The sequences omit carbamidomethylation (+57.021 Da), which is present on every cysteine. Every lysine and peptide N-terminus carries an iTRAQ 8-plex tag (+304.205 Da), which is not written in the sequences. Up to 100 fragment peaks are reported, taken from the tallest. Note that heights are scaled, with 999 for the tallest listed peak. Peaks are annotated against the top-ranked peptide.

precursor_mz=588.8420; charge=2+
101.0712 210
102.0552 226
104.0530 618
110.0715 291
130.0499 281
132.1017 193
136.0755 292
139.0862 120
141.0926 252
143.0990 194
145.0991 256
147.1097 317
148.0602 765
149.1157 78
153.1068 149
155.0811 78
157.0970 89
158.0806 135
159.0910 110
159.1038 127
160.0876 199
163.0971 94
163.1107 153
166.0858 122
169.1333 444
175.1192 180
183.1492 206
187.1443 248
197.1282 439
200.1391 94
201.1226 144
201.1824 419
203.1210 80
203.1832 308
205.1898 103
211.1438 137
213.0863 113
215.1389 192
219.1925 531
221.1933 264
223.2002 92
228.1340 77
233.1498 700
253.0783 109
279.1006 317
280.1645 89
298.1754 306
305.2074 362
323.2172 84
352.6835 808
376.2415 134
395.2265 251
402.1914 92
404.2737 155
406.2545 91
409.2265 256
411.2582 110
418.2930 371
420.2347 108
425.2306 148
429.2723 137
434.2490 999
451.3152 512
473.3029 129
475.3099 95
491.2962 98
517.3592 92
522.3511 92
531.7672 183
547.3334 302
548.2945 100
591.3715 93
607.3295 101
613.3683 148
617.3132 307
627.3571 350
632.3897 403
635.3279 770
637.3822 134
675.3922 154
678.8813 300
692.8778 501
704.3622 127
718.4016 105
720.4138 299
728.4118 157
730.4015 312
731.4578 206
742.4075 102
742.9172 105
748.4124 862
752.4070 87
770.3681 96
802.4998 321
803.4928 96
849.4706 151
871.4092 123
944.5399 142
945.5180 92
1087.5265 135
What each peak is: 132.1017 [y1], 233.1498 [y2], 429.2723 [y4], 434.2490 [b1], 548.2945 [b3], 635.3279 [b4], 748.4124 [b5], 944.5399 [b7], 215.1389 [y2-H2O], 411.2582 [y4-H2O], 617.3132 [b4-H2O], 730.4015 [b5-H2O], 406.2545 [a1], 607.3295 [a4], 720.4138 [a5], 280.1645 [int. SIP-H2O], 298.1754 [int. SIP], 102.0552 [immonium E]
Interpretation: EGGSIPVTL
Assignment confidence: near certain
Modified residues: only the fixed ones
Bonds covered: 6 of 8
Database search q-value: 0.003
From protein: Putative cytosolic non-specific dipeptidase (C7M84_014210, A0A3R7PII9)
Position in protein: 418-426
Peptide ends: one end was not made by the enzyme

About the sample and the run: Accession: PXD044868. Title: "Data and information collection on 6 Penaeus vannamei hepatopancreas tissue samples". The sample comes from Penaeus vannamei. Sample conditions: material: hepatopancreas; treatment: white spot syndrome virus infection; time: 12 h post infection. The digesting enzyme was trypsin. Acquired on Q Exactive HF.